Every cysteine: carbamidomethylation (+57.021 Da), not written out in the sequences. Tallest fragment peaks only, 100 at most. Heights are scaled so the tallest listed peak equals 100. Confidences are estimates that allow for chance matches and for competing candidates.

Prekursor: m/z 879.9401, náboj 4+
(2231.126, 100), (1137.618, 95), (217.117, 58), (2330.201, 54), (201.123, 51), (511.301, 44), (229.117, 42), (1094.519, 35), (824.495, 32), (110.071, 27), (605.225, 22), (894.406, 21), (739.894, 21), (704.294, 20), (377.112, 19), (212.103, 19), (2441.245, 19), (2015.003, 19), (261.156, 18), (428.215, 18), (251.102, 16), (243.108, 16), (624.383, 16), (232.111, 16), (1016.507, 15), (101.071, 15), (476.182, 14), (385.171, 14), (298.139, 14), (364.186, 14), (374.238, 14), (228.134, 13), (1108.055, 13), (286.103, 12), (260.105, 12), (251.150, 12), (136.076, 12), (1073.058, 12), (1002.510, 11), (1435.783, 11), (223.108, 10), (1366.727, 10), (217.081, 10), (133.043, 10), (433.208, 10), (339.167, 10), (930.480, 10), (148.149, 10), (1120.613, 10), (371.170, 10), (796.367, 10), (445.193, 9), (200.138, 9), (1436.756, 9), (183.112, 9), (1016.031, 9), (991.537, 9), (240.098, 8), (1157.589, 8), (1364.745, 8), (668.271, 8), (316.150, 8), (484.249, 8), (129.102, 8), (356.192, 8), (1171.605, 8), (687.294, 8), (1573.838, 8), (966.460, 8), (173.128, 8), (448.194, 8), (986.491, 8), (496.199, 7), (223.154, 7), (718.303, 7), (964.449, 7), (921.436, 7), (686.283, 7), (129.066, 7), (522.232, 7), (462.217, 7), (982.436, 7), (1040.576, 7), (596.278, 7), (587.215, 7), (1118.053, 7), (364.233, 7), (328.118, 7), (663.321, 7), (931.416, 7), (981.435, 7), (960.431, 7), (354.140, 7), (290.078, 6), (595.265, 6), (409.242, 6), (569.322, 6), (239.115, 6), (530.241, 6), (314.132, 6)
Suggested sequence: VESECVLNQQVSLNSQEHANLPTDSLLHLNK, 0.99
Mods: only the fixed ones | Monoisotopic mass: 3515.7315 Da | Error: -0.0 ppm | Matched intensity: 58% | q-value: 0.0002 | Neutral mass: 3515.731 Da | Order taken from the database: V1-E2, L7-N8, S12-L13, N14-H18, N20-L21, T23-D24, S25-L26, N30-K31
Labelled peaks: 101.071 imm(Q); 110.071 imm(H); 129.102 y1-H2O+; 133.043 imm(C(cam)); 200.138 LN-CO internal; 201.123 a2+; 217.081 ES internal; 223.154 LH-CO internal; 228.134 LN internal; 229.117 b2+; 232.111 CV-CO internal; 243.108 NQ internal; 251.150 LH internal; 260.105 CV internal; 261.156 y2+; 290.078 EC internal; 298.139 b3-H2O+; 314.132 PTD internal; 316.150 b3+; 356.192 LNQ internal; 364.233 LLH internal; 371.170 NQQ internal; 374.238 y3+; 377.112 SEC internal; 445.193 b4+; 476.182 SECV internal; 484.249 LNQQ internal; 511.301 y4+; 569.322 y10++; 587.215 b5-H2O+; 605.225 b5+; 624.383 y5+; 686.283 b6-H2O+; 704.294 b6+; 824.495 y7+; 931.416 b8+; 1016.031 y18++; 1040.576 y9+; 1120.613 y10-NH3+; 1137.618 y10+; 1364.745 y12+; 1435.783 y13+; 2231.126 y20+; 2330.201 y21+; 2441.245 y22-NH3+

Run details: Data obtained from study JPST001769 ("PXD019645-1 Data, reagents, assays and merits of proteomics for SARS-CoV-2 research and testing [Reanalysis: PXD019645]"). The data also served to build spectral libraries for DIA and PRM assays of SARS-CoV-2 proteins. Proteolytic enzyme: trypsin. Instrument for these spectra: Orbitrap Fusion Lumos.